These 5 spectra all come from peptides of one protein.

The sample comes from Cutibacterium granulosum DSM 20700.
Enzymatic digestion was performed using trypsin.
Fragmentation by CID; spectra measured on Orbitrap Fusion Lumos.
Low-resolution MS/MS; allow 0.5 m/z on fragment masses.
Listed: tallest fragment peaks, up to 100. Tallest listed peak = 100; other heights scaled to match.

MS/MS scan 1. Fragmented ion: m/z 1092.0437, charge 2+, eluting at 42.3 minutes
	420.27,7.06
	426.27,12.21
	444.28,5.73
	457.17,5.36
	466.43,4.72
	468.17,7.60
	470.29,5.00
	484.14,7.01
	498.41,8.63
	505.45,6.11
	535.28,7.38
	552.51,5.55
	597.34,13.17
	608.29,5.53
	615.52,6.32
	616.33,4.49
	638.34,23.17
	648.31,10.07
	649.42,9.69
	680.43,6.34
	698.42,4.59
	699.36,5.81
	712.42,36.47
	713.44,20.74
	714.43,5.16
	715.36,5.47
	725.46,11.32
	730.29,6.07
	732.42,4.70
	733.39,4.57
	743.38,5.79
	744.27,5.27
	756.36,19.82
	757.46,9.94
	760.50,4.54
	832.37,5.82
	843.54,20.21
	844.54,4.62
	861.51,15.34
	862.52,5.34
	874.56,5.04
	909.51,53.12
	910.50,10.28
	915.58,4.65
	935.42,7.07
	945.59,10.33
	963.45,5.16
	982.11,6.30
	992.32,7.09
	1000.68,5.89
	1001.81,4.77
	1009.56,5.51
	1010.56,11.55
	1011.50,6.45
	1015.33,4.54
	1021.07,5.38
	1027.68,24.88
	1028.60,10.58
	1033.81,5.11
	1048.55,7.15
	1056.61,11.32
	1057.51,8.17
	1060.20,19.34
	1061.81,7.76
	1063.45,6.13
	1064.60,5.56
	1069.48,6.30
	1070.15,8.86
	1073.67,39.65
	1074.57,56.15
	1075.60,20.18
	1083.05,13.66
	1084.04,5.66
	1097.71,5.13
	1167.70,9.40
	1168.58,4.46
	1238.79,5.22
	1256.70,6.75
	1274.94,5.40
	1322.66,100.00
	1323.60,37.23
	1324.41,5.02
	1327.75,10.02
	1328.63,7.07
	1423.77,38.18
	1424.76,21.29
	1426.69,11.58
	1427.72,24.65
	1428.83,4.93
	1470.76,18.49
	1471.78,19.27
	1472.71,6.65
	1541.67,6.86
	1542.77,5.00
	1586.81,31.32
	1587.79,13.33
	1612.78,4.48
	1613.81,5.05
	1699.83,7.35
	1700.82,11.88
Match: AALLEVYTPQSTPSSPDNHR - secure
Peaks accounted for: 426.27 (y3); 470.29 (a5); 498.41 (b5); 597.34 (b6); 638.34 (y5); 712.42 (y13 2+); 725.46 (y6); 732.42 (a7); 760.50 (b7); 843.54 (b8-H2O); 861.51 (b8); 862.52 (b8 iso1); 909.51 (y8); 910.50 (y8 iso1); 1010.56 (y9); 1011.50 (y9 iso1); 1021.07 (y18 2+); 1056.61 (y19 2+); 1083.05 (prec-H2O 2+); 1256.70 (b12-H2O); 1322.66 (y12); 1323.60 (y12 iso1); 1423.77 (y13); 1424.76 (y13 iso1); 1586.81 (y14); 1587.79 (y14 iso1)

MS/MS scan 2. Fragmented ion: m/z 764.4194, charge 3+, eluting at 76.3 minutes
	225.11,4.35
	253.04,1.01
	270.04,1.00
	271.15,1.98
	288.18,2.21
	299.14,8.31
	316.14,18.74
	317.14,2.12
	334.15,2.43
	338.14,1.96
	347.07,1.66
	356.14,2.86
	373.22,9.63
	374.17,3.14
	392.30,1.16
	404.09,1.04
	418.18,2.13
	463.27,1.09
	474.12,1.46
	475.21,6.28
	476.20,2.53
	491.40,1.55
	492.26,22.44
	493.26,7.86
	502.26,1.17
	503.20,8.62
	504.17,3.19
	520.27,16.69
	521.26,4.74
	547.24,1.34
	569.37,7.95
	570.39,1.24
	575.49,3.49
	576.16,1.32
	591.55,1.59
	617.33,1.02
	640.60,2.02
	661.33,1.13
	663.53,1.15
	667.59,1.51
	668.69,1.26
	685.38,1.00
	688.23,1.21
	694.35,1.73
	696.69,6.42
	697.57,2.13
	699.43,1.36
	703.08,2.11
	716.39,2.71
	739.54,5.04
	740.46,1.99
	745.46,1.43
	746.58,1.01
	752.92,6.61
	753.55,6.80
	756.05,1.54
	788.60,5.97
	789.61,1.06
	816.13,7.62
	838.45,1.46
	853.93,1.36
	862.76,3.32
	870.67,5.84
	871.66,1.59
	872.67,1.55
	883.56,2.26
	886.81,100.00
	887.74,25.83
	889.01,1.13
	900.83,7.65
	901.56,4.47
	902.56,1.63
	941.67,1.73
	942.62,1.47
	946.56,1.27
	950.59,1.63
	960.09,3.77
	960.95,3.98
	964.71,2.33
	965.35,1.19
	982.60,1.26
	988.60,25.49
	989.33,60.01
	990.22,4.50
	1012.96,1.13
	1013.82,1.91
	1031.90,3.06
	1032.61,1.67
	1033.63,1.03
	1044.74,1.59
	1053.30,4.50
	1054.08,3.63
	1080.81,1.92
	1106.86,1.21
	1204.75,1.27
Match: WEGFPVAILEAHAMGLPIIAR - secure
Peaks accounted for: 288.18 (a2); 299.14 (b2-NH3); 316.14 (b2); 373.22 (b3); 374.17 (b3 iso1); 492.26 (a4); 503.20 (b4-NH3); 504.17 (b4-NH3 iso1); 520.27 (b4); 521.26 (b4 iso1); 569.37 (y5); 570.39 (y5 iso1); 575.49 (y11 2+); 716.39 (b6); 739.54 (y7); 740.46 (y7 iso1); 752.92 (y14 2+); 788.60 (y15 2+); 870.67 (y8); 871.66 (y8 iso1); 886.81 (y17 2+); 901.56 (b17-H2O 2+); 960.09 (y18 2+); 988.60 (y19 2+); 1053.30 (y20 2+)

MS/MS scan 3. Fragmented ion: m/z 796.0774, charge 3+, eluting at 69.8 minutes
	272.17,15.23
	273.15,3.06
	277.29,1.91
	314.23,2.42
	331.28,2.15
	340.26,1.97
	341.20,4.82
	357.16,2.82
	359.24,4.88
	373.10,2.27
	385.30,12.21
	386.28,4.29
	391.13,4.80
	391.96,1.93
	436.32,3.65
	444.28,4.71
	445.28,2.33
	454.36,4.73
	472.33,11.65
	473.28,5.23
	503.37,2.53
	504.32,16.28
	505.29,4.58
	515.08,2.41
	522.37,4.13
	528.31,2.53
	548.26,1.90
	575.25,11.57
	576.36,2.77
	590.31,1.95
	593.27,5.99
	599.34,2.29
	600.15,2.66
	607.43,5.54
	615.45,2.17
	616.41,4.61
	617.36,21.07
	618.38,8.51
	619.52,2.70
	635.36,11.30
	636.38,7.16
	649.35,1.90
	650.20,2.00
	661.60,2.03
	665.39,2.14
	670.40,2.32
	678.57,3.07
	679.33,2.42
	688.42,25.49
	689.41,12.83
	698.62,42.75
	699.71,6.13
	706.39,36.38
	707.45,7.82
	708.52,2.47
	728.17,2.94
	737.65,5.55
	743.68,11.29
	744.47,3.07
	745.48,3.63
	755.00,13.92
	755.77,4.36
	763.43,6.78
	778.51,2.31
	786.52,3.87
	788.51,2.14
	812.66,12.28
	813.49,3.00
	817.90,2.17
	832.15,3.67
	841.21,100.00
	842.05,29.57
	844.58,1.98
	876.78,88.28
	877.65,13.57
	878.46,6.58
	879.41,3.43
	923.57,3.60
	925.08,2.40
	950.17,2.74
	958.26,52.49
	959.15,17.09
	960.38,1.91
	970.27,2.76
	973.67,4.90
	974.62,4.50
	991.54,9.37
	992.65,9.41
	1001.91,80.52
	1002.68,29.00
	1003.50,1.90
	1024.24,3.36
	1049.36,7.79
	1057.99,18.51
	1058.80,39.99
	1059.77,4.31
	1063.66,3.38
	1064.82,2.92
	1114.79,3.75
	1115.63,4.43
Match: SAILSYAGDIPEMDHGLLGTLGR - secure
Peaks accounted for: 272.17 (b3); 385.30 (b4); 386.28 (b4 iso1); 472.33 (b5); 503.37 (y5); 599.34 (y6-NH3); 616.41 (y6); 617.36 (b6-H2O); 618.38 (b6-H2O iso1); 635.36 (b6); 688.42 (b7-H2O); 689.41 (b7-H2O iso1); 698.62 (y13 2+); 706.39 (b7); 707.45 (b7 iso1); 743.68 (y21 3+); 755.00 (y14 2+); 763.43 (b8); 786.52 (y8); 812.66 (y15 2+); 841.21 (y16 2+); 876.78 (y17 2+); 923.57 (y9); 958.26 (y18 2+); 991.54 (b10); 992.65 (y19-H2O 2+); 1001.91 (y19 2+); 1057.99 (y20 2+)

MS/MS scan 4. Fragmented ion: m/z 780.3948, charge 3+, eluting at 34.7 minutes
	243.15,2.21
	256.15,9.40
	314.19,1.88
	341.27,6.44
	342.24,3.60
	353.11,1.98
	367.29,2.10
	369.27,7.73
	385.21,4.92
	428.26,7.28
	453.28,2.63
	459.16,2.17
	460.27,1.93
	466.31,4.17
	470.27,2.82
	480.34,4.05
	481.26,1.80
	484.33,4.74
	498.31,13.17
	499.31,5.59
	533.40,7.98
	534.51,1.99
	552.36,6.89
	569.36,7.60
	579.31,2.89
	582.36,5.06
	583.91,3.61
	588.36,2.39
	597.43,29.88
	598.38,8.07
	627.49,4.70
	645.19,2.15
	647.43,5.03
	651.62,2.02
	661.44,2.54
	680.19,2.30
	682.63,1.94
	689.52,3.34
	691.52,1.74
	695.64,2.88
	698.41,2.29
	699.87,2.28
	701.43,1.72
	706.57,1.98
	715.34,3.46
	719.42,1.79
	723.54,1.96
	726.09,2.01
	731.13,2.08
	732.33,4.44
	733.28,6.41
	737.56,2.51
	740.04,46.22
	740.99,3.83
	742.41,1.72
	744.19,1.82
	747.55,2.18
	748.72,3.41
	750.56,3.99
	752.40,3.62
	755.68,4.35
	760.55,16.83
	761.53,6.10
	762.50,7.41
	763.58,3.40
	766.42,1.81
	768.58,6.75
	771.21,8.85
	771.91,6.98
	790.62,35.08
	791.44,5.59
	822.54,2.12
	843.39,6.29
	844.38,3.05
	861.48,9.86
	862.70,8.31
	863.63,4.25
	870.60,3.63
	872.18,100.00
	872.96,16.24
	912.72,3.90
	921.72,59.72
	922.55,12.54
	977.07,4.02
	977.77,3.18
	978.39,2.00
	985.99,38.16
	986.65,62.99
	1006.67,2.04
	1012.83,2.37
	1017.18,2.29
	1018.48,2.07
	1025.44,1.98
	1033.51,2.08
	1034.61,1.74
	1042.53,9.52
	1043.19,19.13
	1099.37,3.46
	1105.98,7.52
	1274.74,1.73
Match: AALLEVYTPQSTPSSPDNHRR - secure
Peaks accounted for: 256.15 (b3); 369.27 (b4); 480.34 (b5-H2O); 481.26 (b5-H2O iso1); 498.31 (b5); 499.31 (b5 iso1); 582.36 (y4); 583.91 (y10 2+); 597.43 (b6); 598.38 (b6 iso1); 627.49 (y11 2+); 740.04 (y13 2+); 760.55 (b7); 761.53 (b7 iso1); 790.62 (y14 2+); 861.48 (b8); 872.18 (y15 2+); 921.72 (y16 2+); 985.99 (y17 2+); 1042.53 (y18 2+); 1274.74 (b12)

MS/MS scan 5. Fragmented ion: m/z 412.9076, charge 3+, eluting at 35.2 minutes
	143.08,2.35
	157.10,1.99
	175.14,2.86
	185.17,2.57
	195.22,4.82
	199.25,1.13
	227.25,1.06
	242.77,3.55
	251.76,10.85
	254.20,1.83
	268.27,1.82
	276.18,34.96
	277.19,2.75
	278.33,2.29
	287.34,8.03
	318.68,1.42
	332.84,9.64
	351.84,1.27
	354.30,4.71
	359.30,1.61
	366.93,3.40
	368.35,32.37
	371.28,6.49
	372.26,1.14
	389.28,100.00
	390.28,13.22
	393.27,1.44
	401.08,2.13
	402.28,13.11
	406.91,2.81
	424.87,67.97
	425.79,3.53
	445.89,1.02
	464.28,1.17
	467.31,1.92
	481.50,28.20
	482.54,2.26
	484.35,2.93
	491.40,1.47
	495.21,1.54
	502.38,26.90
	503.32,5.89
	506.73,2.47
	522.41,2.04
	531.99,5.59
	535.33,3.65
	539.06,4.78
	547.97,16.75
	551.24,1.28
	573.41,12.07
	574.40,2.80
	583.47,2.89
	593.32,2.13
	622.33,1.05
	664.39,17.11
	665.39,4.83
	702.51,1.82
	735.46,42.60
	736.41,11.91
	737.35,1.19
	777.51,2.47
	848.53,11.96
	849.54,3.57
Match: AAIHAAEALLTR - secure
Peaks accounted for: 143.08 (b2); 175.14 (y1); 195.22 (y3 2+); 251.76 (y4 2+); 276.18 (y2); 287.34 (y5 2+); 332.84 (b7 2+); 368.35 (b8 2+); 371.28 (y3-H2O); 372.26 (y3-H2O iso1); 389.28 (y3); 390.28 (y3 iso1); 424.87 (b9 2+); 481.50 (b10 2+); 484.35 (y4-H2O); 502.38 (y4); 503.32 (y4 iso1); 531.99 (b11 2+); 535.33 (b6); 547.97 (y10 2+); 573.41 (y5); 583.47 (y11 2+); 664.39 (b7); 665.39 (b7 iso1); 735.46 (b8); 736.41 (b8 iso1); 848.53 (b9); 849.54 (b9 iso1)

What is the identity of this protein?
Group 1 glycosyl transferase (H641_07722, U1F9J6).

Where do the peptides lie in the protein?
SAILSYAGDIPEMDHGLLGTLGR (31-53), AAIHAAEALLTR (137-148), WEGFPVAILEAHAMGLPIIAR (275-295), AALLEVYTPQSTPSSPDNHR (350-369), AALLEVYTPQSTPSSPDNHRR (350-370).

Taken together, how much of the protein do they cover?
77 of 372 residues; coverage 21%.